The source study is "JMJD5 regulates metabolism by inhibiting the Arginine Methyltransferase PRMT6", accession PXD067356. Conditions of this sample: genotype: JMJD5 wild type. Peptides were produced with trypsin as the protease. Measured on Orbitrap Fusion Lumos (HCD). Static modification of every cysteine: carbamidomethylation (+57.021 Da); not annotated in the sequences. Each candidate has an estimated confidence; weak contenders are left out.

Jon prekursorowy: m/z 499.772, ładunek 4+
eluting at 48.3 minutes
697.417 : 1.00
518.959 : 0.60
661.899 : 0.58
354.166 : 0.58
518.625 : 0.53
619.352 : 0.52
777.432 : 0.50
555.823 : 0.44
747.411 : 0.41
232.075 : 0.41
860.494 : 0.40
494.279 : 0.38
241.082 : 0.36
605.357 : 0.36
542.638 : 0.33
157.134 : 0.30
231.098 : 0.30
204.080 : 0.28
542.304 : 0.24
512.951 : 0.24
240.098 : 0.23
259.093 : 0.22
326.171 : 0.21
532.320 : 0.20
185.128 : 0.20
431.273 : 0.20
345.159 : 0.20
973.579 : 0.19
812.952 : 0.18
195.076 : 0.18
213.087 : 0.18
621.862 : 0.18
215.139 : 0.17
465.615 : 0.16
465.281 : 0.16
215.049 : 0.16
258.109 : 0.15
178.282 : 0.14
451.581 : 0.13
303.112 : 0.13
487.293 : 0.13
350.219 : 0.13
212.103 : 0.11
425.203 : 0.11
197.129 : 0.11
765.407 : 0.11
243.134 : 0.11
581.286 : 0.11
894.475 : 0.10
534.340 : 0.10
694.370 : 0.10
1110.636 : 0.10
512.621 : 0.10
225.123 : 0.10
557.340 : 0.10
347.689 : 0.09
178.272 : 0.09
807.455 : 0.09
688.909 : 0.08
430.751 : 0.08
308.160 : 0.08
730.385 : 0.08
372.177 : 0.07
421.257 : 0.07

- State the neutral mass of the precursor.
  Evaluating 4 × (m/z − 1.00728) gives 1995.059 Da.

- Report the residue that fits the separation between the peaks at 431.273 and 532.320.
  The separation is 101.047, consistent with threonine (T) at residue mass 101.048.

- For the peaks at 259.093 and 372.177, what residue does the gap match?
  Taking the difference yields 113.084, in agreement with leucine or isoleucine (L/I), residue mass 113.084.

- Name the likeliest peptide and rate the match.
  - EELACALVHILQSTGRAK - very high, 99%

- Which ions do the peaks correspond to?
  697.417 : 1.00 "y13++"
518.959 : 0.60 "y14+++ iso1"
661.899 : 0.58 "y12++"
354.166 : 0.58 "b3-H2O"
518.625 : 0.53 "y14+++"
619.352 : 0.52 "y6"
777.432 : 0.50 "y14++"
555.823 : 0.44 "y10++"
747.411 : 0.41 "y7"
232.075 : 0.41 "int. AC"
860.494 : 0.40 "y8"
494.279 : 0.38 "n/a"
241.082 : 0.36 "b2-H2O"
605.357 : 0.36 "y11++"
542.638 : 0.33 "y15+++ iso1"
157.134 : 0.30 "int. LA-CO"
231.098 : 0.30 "a2"
204.080 : 0.28 "int. AC-CO"
542.304 : 0.24 "y15+++"
512.951 : 0.24 "n/a"
240.098 : 0.23 "n/a"
259.093 : 0.22 "b2"
326.171 : 0.21 "n/a"
532.320 : 0.20 "y5"
185.128 : 0.20 "int. LA"
431.273 : 0.20 "y4"
345.159 : 0.20 "int. LAC"
973.579 : 0.19 "y9"
812.952 : 0.18 "y15++"
195.076 : 0.18 "n/a"
213.087 : 0.18 "n/a"
621.862 : 0.18 "n/a"
215.139 : 0.17 "int. EL-CO"
465.615 : 0.16 "y13+++ iso1"
465.281 : 0.16 "y13+++"
215.049 : 0.16 "n/a"
258.109 : 0.15 "n/a"
178.282 : 0.14 "n/a"
451.581 : 0.13 "n/a"
303.112 : 0.13 "int. ACA"
487.293 : 0.13 "y9++"
350.219 : 0.13 "int. LVH"
212.103 : 0.11 "n/a"
425.203 : 0.11 "b4-H2O"
197.129 : 0.11 "n/a"
765.407 : 0.11 "n/a"
243.134 : 0.11 "int. EL"
581.286 : 0.11 "n/a"
894.475 : 0.10 "n/a"
534.340 : 0.10 "n/a"
694.370 : 0.10 "n/a"
1110.636 : 0.10 "y10"
512.621 : 0.10 "n/a"
225.123 : 0.10 "int. EL-H2O"
557.340 : 0.10 "n/a"
347.689 : 0.09 "n/a"
178.272 : 0.09 "n/a"
807.455 : 0.09 "n/a"
688.909 : 0.08 "y13-NH3++"
430.751 : 0.08 "y8++"
308.160 : 0.08 "n/a"
730.385 : 0.08 "y7-NH3"
372.177 : 0.07 "b3"
421.257 : 0.07 "int. ALVH"

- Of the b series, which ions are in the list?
  b2 and b3.

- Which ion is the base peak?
  The peak at m/z 697.417 comes from y13++, that is, the last 13 residues (ALVHILQSTGRAK), charge 2+.